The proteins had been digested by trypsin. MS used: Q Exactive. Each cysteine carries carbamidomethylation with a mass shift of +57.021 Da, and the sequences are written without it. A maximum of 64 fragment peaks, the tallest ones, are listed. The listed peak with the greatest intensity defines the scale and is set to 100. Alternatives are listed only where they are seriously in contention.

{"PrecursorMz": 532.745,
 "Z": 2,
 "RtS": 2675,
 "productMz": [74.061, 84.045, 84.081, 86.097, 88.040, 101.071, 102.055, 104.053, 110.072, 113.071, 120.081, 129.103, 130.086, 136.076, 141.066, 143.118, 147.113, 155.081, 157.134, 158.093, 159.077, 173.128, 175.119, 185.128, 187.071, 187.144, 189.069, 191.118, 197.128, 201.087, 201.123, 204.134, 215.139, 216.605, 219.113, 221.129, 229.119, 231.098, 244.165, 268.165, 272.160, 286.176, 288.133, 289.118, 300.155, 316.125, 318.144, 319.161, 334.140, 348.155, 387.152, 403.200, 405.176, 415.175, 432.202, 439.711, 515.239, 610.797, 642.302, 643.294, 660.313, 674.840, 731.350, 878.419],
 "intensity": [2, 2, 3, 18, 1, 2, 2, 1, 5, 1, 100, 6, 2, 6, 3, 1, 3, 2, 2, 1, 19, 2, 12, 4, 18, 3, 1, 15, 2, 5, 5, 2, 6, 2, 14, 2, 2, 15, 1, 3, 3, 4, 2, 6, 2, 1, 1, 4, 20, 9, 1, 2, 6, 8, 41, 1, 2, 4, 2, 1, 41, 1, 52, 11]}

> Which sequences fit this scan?
DAFAEVPCR
Est. probability: 99%
Close rivals: none in contention

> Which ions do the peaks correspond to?
84.05 immonium E-H2O; 88.04 a(1); 102.06 immonium E; 120.08 immonium F; 158.09 y(1)-NH3; 159.08 a(2); 175.12 y(1); 187.07 b(2); 191.12 internal AF-CO; 197.13 internal VP; 201.09 internal AE; 201.12 internal EV-CO; 219.11 internal AF; 229.12 internal EV; 300.16 internal AEV; 316.13 b(3)-H2O; 334.14 b(3); 348.16 internal FAE; 405.18 b(4); 415.18 y(3)-NH3; 432.20 y(3); 439.71 y(7)(2+); 642.30 y(5)-H2O; 660.31 y(5); 731.35 y(6); 878.42 y(7)